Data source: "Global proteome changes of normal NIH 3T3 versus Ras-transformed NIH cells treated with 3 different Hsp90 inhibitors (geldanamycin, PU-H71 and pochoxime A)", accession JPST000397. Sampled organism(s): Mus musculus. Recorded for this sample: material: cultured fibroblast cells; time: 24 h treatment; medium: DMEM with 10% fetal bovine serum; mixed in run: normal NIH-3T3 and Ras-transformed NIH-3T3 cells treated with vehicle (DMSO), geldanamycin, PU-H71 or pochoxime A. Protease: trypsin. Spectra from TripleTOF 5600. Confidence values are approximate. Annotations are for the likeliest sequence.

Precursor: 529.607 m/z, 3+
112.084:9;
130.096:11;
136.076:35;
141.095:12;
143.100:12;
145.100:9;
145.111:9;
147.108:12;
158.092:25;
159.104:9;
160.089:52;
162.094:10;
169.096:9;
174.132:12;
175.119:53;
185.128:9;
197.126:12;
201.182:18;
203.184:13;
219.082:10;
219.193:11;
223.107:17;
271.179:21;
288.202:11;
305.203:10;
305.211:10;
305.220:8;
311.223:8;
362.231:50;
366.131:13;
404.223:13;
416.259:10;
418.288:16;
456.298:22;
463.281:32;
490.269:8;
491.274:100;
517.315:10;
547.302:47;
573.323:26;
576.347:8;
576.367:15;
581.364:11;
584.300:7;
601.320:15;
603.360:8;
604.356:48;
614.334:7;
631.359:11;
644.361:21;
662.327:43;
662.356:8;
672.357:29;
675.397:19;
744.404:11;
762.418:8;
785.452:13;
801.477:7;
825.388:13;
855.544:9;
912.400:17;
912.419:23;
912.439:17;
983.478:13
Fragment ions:
175.12	y1
288.20	y2
416.26	y3
547.30	y4
662.33	y5
825.39	y6
912.42	y7
362.23	b1
491.27	b2
604.36	b3
675.40	b4
762.42	b5
158.09	y1-NH3
271.18	y2-NH3
744.40	b5-H2O
463.28	a2
576.37	a3
185.13	int. LA
136.08	Imm-Y
305.21	intact tag
Plausible peptides:
1. (itraq8)-GELASYDMQLR | 0.99
Modifications: an iTRAQ 8-plex tag on the N-terminus
Calculated monoisotopic mass: 1585.8077 Da
Bonds covered: 10 of 10
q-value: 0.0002
Protein: Isocitrate dehydrogenase [NAD] subunit, mitochondrial (Idh3b, Q91VA7)
Protein positions: 122-132
Protein's organism: Mus musculus